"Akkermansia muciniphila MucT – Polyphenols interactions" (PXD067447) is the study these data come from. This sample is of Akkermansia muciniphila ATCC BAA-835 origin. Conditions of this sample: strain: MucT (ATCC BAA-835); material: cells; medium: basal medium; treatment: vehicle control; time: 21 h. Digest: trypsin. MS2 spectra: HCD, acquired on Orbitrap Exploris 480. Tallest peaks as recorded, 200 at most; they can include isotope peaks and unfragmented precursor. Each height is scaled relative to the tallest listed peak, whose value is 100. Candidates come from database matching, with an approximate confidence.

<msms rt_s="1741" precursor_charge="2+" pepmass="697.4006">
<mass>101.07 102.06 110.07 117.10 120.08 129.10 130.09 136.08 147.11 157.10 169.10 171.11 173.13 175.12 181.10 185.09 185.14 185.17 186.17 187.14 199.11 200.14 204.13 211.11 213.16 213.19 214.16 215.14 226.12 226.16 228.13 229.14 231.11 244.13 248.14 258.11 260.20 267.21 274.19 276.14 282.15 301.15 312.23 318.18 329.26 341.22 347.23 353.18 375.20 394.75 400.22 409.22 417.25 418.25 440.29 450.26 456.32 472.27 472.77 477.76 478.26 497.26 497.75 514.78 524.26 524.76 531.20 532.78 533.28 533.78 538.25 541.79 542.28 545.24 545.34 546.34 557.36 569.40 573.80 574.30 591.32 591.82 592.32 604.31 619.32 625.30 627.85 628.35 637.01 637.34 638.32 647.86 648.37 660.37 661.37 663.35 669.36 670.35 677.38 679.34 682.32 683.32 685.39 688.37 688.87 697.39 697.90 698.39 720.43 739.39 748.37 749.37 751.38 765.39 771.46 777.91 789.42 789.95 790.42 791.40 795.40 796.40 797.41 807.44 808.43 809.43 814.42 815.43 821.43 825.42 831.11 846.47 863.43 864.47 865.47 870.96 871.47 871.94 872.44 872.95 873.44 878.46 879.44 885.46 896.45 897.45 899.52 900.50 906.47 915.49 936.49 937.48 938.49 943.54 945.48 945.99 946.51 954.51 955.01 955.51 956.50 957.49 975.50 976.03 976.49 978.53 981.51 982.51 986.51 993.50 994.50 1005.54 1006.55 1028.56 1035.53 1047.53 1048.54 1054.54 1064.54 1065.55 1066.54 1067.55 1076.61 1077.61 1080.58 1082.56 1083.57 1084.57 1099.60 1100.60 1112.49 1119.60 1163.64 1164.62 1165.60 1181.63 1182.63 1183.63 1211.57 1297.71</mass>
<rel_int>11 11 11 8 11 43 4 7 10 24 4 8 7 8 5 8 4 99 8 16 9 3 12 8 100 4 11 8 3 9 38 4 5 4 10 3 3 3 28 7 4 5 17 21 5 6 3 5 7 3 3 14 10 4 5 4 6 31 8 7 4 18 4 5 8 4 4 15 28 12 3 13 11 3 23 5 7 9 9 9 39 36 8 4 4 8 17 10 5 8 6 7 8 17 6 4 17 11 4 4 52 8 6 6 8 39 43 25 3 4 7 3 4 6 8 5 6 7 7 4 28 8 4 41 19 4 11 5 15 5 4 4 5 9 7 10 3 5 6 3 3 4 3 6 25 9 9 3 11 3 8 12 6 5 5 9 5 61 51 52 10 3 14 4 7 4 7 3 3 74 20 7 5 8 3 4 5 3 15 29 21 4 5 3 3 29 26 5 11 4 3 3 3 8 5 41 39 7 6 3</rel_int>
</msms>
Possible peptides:
1. VIVQFFDKVNGK (almost certain, 99%)
Modifications: none | Chemical formula: C66H104N16O17 | Mass error: +7.2 ppm | Matched intensity: 48% | Backbone bonds with an ion: 11 of 11 | Source protein: Uncharacterized protein (Amuc_1787, B2UMP9) | Protein positions: 278-289 | Species: Akkermansia muciniphila
Peak assignments: 147.11: y1 | 204.13: y2 | 318.18: y3 | 417.25: y4 | 545.34: y5 | 660.37: y6 | 807.44: y7 | 954.51: y8 | 477.76: y8^2 | 1082.56: y9 | 541.79: y9^2 | 1181.63: y10 | 591.32: y10^2 | 647.86: y11^2 | 213.16: b2 | 312.23: b3 | 440.29: b4 | 1076.61: b9 | 129.10: y1-18 | 130.09: y1-17 | 301.15: y3-17 | 400.22: y4-17 | 936.49: y8-18 | 937.48: y8-17 | 1065.55: y9-17 | 532.78: y9-18^2 | 533.28: y9-17^2 | 185.17: a2 | 697.39: precursor^2 | 244.13: internal DK | 248.14: internal QF-28 | 276.14: internal QF | 341.22: internal IVQ | 375.20: internal VQF | 101.07: imm. Q | 120.08: imm. F | 186.17: a2 M+1 | 214.16: b2 M+1 | 418.25: y4 M+1 | 478.26: y8^2 M+1 | 533.78: y9-17^2 M+1 | 542.28: y9^2 M+1 | 546.34: y5 M+1 | 591.82: y10^2 M+1 | 592.32: y10^2 M+2 | 648.37: y11^2 M+1 | 661.37: y6 M+1 | 697.90: precursor^2 M+1 | 698.39: precursor^2 M+2 | 808.43: y7 M+1 | 938.49: y8-17 M+1 | 955.51: y8 M+1 | 1077.61: b9 M+1 | 1083.57: y9 M+1 | 1084.57: y9 M+2 | 1182.63: y10 M+1 | 1183.63: y10 M+2
Looks chimeric with: VGAAGAFHEEELPKVPVDPTSLRDVR (4+, m/z 698.12): 157.10: b2 | 175.12: y1 | 228.13: b3 | 274.19: y2 | 574.30: b7 | 943.54: y8 | 1211.57: b12